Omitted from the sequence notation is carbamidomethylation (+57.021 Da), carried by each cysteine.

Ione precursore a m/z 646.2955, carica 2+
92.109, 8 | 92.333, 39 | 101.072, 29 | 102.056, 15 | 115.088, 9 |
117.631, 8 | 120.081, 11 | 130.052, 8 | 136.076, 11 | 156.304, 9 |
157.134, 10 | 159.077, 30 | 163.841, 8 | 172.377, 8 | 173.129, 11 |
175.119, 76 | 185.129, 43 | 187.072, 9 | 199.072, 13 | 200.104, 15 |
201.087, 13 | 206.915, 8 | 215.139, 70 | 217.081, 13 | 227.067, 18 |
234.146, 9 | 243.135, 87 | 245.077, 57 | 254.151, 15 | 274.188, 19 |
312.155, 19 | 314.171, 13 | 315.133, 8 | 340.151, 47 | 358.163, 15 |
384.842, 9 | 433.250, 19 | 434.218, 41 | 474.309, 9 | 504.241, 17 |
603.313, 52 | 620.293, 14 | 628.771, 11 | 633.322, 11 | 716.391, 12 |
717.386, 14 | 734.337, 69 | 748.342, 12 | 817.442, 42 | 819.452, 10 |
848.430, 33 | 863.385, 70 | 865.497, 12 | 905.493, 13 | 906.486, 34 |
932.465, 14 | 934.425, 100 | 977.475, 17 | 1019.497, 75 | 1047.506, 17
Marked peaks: 102.06 (a_1) | 175.12 (y_1) | 217.08 (a_2) | 227.07 (b_2-H2O) | 245.08 (b_2) | 274.19 (y_2) | 314.17 (int. LAE) | 315.13 (int. AEN) | 340.15 (b_3-H2O) | 358.16 (b_3) | 434.22 (y_3) | 620.29 (y_4) | 734.34 (y_5) | 863.39 (y_6) | 934.43 (y_7) | 1047.51 (y_8)
Putative peptide: EDLAENWCVR
Estimated probability: 99%
PTMs: only the fixed ones; Theoretical neutral mass: 1290.5663 Da; Backbone bonds with an ion: 8 of 9; Species: Mus musculus
Looks chimeric with: GTISDTIVDVDR/2 at m/z 645.83, with 159.08 (b_2) | 504.24 (y_4) | 603.31 (y_5) | 716.39 (y_6) | 817.44 (y_7) | 932.47 (y_8) | 1019.50 (y_9)

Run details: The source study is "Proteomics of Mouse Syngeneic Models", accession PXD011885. Species: Mus musculus. Proteins were proteolysed with trypsin. Precursors were fragmented using HCD; instrument: Q Exactive.